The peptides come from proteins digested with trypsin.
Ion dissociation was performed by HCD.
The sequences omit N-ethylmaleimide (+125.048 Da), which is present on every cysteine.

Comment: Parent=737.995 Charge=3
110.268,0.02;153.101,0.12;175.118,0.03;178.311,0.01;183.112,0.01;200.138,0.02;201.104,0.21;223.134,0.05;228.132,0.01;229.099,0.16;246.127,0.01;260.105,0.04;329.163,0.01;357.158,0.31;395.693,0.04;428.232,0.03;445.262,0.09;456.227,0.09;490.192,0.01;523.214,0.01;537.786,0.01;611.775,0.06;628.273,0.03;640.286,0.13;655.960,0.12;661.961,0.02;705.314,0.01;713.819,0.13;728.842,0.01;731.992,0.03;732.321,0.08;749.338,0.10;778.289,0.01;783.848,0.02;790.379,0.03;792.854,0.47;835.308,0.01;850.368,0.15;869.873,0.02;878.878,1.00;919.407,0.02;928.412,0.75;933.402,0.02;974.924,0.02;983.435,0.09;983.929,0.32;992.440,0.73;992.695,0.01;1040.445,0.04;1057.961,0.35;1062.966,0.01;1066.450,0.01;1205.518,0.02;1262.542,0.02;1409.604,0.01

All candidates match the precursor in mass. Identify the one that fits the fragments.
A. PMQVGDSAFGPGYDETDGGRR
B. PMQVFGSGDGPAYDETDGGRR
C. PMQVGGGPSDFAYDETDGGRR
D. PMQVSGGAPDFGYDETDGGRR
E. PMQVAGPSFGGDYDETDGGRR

Best fit: A
Matching the b and y ions to the spectrum gives 19 for A, 13 for B, 13 for C, 12 for D and 12 for E.

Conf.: 99%
Annotated peaks: 175.12 [y1], 445.26 [y4], 223.13 [y4^2], 790.38 [y7], 395.69 [y7^2], 611.78 [y11^2], 640.29 [y12^2], 713.82 [y13^2], 749.34 [y14^2], 792.85 [y15^2], 850.37 [y16^2], 878.88 [y17^2], 928.41 [y18^2], 992.44 [y19^2], 661.96 [y19^3], 1057.96 [y20^2], 229.10 [b2], 357.16 [b3], 456.23 [b4], 628.27 [b6], 428.23 [y4-NH3], 1205.52 [y11-NH3], 1262.54 [y12-NH3], 1409.60 [y13-NH3], 783.85 [y15-H2O^2], 869.87 [y17-H2O^2], 919.41 [y18-H2O^2], 983.44 [y19-H2O^2], 983.93 [y19-NH3^2], 201.10 [a2], 329.16 [a3], 731.99 [p-H2O^3], 732.32 [p-NH3^3], 200.14 [internal QV-CO], 228.13 [internal QV], 260.11 [internal MQ]